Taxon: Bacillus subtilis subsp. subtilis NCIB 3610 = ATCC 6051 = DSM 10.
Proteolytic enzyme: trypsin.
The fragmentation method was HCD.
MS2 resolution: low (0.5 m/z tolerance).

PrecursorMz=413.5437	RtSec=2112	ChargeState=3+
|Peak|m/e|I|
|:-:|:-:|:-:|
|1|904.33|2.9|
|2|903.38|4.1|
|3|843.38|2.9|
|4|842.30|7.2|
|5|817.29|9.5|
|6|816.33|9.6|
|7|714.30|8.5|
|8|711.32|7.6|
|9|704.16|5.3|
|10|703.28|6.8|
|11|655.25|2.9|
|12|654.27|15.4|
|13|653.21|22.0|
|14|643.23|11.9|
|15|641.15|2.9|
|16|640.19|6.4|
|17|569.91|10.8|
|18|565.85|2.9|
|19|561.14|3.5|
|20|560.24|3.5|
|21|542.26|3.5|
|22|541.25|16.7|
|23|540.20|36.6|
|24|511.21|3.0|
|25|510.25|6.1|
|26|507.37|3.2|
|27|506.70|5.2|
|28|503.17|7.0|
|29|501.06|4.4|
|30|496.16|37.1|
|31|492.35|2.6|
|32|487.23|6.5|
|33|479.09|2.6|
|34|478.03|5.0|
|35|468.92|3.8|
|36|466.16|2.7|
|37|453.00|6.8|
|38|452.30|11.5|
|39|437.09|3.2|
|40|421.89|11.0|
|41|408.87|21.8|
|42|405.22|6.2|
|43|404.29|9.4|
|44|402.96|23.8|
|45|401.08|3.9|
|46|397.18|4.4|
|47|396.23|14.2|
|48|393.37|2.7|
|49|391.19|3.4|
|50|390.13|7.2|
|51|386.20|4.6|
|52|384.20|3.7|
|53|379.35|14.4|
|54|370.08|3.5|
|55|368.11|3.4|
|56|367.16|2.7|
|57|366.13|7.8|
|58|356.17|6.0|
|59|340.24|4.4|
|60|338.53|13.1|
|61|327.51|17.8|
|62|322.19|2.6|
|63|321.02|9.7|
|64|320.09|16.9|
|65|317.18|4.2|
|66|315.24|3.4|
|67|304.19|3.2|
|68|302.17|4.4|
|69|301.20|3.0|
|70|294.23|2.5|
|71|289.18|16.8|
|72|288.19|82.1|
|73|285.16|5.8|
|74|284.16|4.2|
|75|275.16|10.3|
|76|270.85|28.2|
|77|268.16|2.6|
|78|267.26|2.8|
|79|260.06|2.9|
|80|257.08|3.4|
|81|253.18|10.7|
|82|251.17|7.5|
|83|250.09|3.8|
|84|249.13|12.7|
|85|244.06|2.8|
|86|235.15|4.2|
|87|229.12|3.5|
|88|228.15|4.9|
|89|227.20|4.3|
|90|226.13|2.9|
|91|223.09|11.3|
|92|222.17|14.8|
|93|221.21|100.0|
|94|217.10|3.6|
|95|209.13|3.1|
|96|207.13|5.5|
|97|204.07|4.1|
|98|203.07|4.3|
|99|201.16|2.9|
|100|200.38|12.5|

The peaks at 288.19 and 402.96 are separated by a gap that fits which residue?
The peaks are 114.77 apart, matching aspartate (D) with residue mass 115.03.

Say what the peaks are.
[(288.19, "y2"), (402.96, "y3"), (540.20, "y4"), (270.85, "y4(2+)"), (653.21, "y5"), (327.51, "y5(2+)"), (816.33, "y6"), (408.87, "y6(2+)"), (903.38, "y7"), (452.30, "y7(2+)"), (496.16, "y8(2+)"), (249.13, "b2"), (221.21, "a2"), (541.25, "y4 iso1"), (904.33, "y7 iso1")]

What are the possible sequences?
TFSSYLHDIR (very high, 99%)

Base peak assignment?
The peak at m/z 221.21 is a2: the first 2 residues (TF), charge 1+, minus CO.